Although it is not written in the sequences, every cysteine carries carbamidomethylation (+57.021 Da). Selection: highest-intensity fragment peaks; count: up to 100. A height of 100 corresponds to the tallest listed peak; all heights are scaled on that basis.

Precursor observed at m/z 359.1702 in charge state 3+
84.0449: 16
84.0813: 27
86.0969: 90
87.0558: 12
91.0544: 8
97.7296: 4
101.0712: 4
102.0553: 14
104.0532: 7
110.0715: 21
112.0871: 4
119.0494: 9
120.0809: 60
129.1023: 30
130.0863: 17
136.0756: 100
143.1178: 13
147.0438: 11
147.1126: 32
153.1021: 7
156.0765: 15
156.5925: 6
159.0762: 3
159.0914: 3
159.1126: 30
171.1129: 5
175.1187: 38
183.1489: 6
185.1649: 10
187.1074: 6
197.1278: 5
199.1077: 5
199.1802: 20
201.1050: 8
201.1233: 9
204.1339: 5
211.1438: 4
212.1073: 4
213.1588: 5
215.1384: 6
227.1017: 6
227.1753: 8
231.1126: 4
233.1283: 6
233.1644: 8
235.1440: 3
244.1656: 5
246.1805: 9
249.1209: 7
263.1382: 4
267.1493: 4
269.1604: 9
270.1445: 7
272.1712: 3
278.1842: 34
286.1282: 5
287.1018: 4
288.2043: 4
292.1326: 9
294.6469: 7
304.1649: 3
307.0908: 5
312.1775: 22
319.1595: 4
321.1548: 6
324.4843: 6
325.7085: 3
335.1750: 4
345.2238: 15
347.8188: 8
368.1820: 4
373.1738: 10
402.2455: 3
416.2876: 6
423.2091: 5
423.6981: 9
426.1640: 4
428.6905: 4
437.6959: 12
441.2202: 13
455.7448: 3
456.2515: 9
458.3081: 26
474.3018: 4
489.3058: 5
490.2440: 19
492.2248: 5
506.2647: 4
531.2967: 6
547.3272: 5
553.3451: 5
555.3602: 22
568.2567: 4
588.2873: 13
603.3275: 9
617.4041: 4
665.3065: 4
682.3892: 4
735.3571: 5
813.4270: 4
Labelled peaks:
175.12	y1
312.18	y2
156.59	y2(2+)
441.22	y3
588.29	y4
294.65	y4(2+)
735.36	y5
368.18	y5(2+)
321.15	y7(3+)
423.21	y3-18
212.11	y3-18(2+)
423.70	y6-18(2+)
87.06	a1
84.04	Imm-E-18
102.06	Imm-E
110.07	Imm-H
112.09	Imm-R-17
120.08	Imm-F
First choice: NPEFFEHR (very strong)
Modifications: none; Formula: C49H66N14O14; Error: +0.4 ppm; Cleavages seen: 6 of 7; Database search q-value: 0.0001; Source protein: Bifunctional 3'-phosphoadenosine 5'-phosphosulfate synthase 1 (Papss1, Q60967); Species: Mus musculus; Residues whose order the peaks leave open: P2-E3
Probably co-isolated: YPMEHGIVK/3 at m/z 358.52, with y1 147.11, y2 246.18, y4 416.29, y5 553.35, y6 682.39, y7 813.43

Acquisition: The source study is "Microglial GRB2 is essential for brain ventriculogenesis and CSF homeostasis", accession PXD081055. The sample was taken from Mus musculus. Experimental condition: material: whole brain; genotype: microglia-specific Grb2 knockout (Cx3cr1-Cre Grb2 fl/fl); health: hydrocephalus. Cleavage enzyme: trypsin. The spectra come from Q Exactive Plus, and fragmentation was by HCD.